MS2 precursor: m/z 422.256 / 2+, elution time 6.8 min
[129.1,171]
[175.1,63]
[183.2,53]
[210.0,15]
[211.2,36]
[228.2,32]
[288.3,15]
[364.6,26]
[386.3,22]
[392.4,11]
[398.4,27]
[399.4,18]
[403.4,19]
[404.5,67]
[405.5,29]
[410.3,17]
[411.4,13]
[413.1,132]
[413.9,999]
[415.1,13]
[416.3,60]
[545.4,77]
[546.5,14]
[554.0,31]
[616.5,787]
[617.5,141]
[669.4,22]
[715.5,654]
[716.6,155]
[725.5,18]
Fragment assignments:
175.1	y1 +R
288.3	y2 +L
416.3	y3 +Q
545.4	y4 +E
616.5	y5 +A
715.5	y6 +V
228.2	b2 +KV
669.4	b6
398.4	y3-18
211.2	b2-17
410.3	b4-18
413.1	precursor-18^2
546.5	y4 M+1
617.5	y5 M+1
716.6	y6 M+1
What it could be:
  KVAEQLR (99%)
Modifications: none
Measured neutral mass: 842.497 Da
Residues the ladder does not order: none

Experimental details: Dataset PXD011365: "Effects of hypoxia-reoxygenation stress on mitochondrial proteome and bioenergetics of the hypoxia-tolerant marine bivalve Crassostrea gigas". Biological source: Magallana gigas. Sample details: material: gill mitochondria. Peptides were generated by digestion with trypsin. Ions fragmented via CID. Fragments were measured at unit resolution, so match them within 0.5 m/z.